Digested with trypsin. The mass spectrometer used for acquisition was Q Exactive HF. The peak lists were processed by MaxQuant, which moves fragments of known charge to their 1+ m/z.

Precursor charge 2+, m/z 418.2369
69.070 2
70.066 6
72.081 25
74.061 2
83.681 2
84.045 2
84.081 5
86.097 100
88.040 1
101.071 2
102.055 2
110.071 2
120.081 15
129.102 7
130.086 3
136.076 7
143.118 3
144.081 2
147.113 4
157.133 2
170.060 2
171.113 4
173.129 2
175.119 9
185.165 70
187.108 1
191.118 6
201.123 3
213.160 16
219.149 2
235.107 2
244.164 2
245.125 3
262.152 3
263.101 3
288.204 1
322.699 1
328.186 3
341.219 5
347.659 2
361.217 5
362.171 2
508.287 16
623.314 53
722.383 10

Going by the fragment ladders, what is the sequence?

Precursor: m/z 418.2369; charge: 2+; neutral mass: 834.459 Da.

For the y series, read from the C-terminus and start from water plus a proton (19.018):
y1 175.119: +156.101 = R
y2 262.152: +87.033 = S
y3 361.217: +99.065 = V
y4 508.287: +147.070 = F
y5 623.314: +115.027 = D
y6 722.383: +99.069 = V
Going from the last y ion to the whole peptide (MH+): 113.08 = L/I

b ladder, read from the N-terminal end, beginning with a proton (1.007):
b2 213.160: +212.153 = a gap that could be L/I + V
b3 328.186: +115.026 = D

Matched to IVDFVSR, 834.460 Da calc. The steps do not tell L from I, so the letters chosen there are not shown by the ladders.

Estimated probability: 99%
Matched peaks: 175.119 -> y1, 262.152 -> y2, 361.217 -> y3, 508.287 -> y4, 623.314 -> y5, 722.383 -> y6, 213.160 -> b2, 328.186 -> b3, 245.125 -> y2-NH3, 185.165 -> a2, 187.108 -> VS internal, 235.107 -> DF-CO internal, 263.101 -> DF internal, 362.171 -> VDF internal, 72.081 -> imm. V, 86.097 -> imm. L/I, 88.040 -> imm. D, 120.081 -> imm. F